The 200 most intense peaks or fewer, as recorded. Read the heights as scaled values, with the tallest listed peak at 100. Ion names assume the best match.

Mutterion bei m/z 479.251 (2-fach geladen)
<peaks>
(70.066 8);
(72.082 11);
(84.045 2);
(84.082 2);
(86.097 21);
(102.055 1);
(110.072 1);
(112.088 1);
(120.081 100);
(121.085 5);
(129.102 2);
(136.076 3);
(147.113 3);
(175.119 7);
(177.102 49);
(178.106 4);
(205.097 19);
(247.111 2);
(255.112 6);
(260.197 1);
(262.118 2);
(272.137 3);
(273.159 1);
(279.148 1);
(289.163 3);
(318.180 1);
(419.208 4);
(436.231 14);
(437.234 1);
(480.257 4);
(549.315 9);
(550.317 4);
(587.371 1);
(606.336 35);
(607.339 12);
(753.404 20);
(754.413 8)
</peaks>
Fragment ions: y1 +R at 175.119; y2 +N at 289.163; y3 +F at 436.231; y4 +L at 549.315; y5 +G at 606.336; y6 +F at 753.404; b2 +GF at 205.097; y2-NH3 at 272.137; y3-NH3 at 419.208; a2 at 177.102; internal FN at 262.118; internal FGL at 318.180; immonium L/I at 86.097; immonium R-NH3 at 112.088; immonium F at 120.081; immonium F M+1 at 121.085; a2 M+1 at 178.106; y3 M+1 at 437.234; y4 M+1 at 550.317; y5 M+1 at 607.339; y6 M+1 at 754.413
Sequence: GFFGLFNR
Confidence: firm, 99%
Calculated monoisotopic mass: 956.4868 Da; Share of listed intensity explained: 87%; Cleavages seen: 6 of 7; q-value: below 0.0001; Protein: Efflux pump membrane transporter (Pden_1781, A1B2Y4); Protein positions: 507-514; Organism: Paracoccus denitrificans; Order taken from the database: G1-F2

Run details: The sample originates from Paracoccus denitrificans PD1222. The sample: strain: PD1222; material: cells; time: mid-exponential phase; extract: SDS lysate, tryptic peptides (SP3). Digestion was done with trypsin. What were the spectra measured on? Q Exactive.